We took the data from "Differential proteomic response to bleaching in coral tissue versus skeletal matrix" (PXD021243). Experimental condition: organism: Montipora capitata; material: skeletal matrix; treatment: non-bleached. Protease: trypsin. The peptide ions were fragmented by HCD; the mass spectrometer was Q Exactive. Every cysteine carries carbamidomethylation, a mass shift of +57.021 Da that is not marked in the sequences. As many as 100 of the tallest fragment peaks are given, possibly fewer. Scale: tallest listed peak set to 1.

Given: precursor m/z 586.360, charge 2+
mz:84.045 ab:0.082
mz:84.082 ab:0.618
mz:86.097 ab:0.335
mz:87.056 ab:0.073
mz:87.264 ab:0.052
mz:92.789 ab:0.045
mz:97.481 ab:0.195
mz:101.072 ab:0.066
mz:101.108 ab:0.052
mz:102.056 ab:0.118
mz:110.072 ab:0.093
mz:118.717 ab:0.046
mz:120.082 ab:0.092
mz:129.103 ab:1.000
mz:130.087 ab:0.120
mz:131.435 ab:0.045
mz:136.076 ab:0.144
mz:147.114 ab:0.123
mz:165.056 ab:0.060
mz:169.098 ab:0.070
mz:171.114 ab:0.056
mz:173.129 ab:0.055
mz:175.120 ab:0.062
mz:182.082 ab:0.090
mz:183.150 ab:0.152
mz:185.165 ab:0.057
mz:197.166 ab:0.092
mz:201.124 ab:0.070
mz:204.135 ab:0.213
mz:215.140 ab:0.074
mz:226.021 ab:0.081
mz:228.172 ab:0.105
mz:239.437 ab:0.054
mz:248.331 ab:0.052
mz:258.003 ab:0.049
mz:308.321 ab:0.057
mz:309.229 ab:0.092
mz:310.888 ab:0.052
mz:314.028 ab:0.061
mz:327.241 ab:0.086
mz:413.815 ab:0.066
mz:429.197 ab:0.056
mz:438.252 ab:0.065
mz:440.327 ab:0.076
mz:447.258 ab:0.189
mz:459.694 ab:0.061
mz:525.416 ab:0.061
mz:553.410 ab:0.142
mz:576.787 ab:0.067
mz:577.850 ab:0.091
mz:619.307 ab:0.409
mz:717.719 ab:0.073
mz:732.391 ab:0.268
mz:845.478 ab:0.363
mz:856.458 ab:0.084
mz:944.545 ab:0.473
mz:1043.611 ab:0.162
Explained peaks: 147.114 = y1 | 204.135 = y2 | 447.258 = y5 | 619.307 = y7 | 732.391 = y8 | 845.478 = y9 | 944.545 = y10 | 1043.611 = y11 | 228.172 = b2 | 327.241 = b3 | 440.327 = b4 | 553.410 = b5 | 129.103 = y1-H2O | 130.087 = y1-NH3 | 309.229 = b3-H2O | 101.108 = a1 | 525.416 = a5 | 577.850 = prec-NH3++ | 171.114 = internal-IG | 84.082 = imm(K-NH3) | 86.097 = imm(L/I)
What it could be:
#1 KVVLIGDSGVGK (high, 99%)
Modified residues: none; Elemental formula: C52H94N14O16; Monoisotopic mass: 1170.6972 Da; Cleavages seen: 8 of 11; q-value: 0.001; Measured neutral mass: 1170.705 Da; Order not fixed by the main ion series: G6-D7, S8-V10